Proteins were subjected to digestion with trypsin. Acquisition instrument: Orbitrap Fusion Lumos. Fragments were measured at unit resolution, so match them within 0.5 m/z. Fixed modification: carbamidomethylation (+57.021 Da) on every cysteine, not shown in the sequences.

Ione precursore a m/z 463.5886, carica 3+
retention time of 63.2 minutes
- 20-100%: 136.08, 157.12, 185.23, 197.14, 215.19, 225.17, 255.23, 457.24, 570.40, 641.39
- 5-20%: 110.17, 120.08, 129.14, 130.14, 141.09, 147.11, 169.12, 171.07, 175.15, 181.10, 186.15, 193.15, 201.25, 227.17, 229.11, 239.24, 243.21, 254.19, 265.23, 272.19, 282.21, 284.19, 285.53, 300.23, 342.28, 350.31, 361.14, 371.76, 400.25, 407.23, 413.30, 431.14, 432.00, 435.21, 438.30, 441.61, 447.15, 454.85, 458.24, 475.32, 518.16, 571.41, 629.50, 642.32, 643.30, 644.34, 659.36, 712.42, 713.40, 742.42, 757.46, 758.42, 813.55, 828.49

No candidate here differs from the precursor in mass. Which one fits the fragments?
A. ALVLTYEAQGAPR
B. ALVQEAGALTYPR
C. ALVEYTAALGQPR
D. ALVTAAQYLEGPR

(C)
Ion matches (b and y): 7 for A, 7 for B, 15 for C and 8 for D.

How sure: secure
Peaks accounted for:
y1 175.15
y2 272.19
y3 400.25
y4 457.24
y4++ 229.11
y5 570.40
y6 641.39
y7 712.42
y8 813.55
y8++ 407.23
b2 185.23
b3 284.19
b4 413.30
y2-H2O 254.19
a2 or y1-H2O 157.12
Imm-Y 136.08
y4 isotope 458.24
y5 isotope 571.41
y6 isotope 642.32
y7 isotope 713.40